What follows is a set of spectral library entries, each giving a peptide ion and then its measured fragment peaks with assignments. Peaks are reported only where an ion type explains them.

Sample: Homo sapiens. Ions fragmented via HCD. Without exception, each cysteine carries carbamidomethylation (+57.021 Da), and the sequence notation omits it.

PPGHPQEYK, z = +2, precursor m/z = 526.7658
> (110.072,171) immonium H
> (129.103,260) y1-H2O
> (130.087,175) y1-NH3
> (136.077,159) immonium Y
> (147.114,237) y1
> (195.089,58) int GH
> (226.120,67) int PQ
> (252.137,52) b3
> (292.142,176) int PGH
> (292.169,52) y2-H2O
> (310.178,552) y2
> (355.163,139) int PQE
> (361.200,140) a4
> (372.180,200) b7²⁺
> (389.196,388) b4
> (401.200,164) y6²⁺
> (421.213,80) y3-H2O
> (429.710,67) y7²⁺
> (439.222,78) y3
> (453.712,51) b8²⁺
> (469.232,50) y8-H2O²⁺
> (478.239,1000) y8²⁺
> (517.758,62) p-H2O²⁺
> (614.308,98) b6
> (646.303,176) int PGHPQE
> (664.334,846) y5
> (715.358,95) a7
> (743.351,498) b7
> (801.393,86) y6
> (858.415,212) y7
> (878.421,69) a8
> (906.417,199) b8
> (955.469,568) y8
Probability: 99%